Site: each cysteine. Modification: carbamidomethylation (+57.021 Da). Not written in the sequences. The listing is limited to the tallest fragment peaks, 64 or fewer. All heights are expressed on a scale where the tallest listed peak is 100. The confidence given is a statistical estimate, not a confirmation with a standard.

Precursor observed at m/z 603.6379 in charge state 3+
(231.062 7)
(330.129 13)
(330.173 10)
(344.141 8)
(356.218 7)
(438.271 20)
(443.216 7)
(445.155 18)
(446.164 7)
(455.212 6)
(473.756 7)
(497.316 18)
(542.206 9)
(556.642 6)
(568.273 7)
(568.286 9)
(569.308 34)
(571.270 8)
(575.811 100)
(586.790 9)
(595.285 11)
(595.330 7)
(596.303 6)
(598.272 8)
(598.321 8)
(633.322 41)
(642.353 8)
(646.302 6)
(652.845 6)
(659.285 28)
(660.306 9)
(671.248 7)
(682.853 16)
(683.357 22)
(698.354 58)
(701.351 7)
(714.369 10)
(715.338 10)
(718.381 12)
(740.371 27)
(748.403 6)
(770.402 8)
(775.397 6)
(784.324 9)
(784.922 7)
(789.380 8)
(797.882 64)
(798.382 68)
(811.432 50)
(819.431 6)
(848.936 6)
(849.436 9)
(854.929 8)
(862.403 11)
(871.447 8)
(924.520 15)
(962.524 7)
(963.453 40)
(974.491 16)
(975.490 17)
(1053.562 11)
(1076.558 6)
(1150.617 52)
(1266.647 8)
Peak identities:
  438.27 y3 +YKK
  569.31 y4 +M
  698.35 y5 +E
  811.43 y6 +L
  924.52 y7 +L
  1053.56 y8 +E
  1150.62 y9 +P
  575.81 y9^2
  633.32 y10^2 +D
  682.85 y11^2 +V
  740.37 y12^2 +D
  797.88 y13^2 +D
  659.29 b6
  789.38 y13-NH3^2
  231.06 internal-DD
  330.13 internal-DDV
  356.22 internal-ELL
  445.16 internal-DDVD
  455.21 internal-DPEL
  683.36 y11^2+i
  798.38 y13^2+i
Likeliest peptide: TLDDVDPELLEMYKK
Reliability: 0.99
Alternative assignments: nothing close
Modified residues: none; Molecular formula: C80H129N17O28S; Monoisotopic mass: 1807.8914 Da; Error: +0.3 ppm; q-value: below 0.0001; Source protein: Cysteine desulfurase activator complex subunit SufB (sufB, A0A1G5BKD4)
Probably mixed in: MLTFFNSGYK [z=2] - y5 568.27, y6 715.34, y7 862.40, y8 963.45

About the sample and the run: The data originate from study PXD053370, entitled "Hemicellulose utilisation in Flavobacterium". The sample derives from Flavobacterium sp. F52. The protease used was trypsin. The data come from Orbitrap Fusion.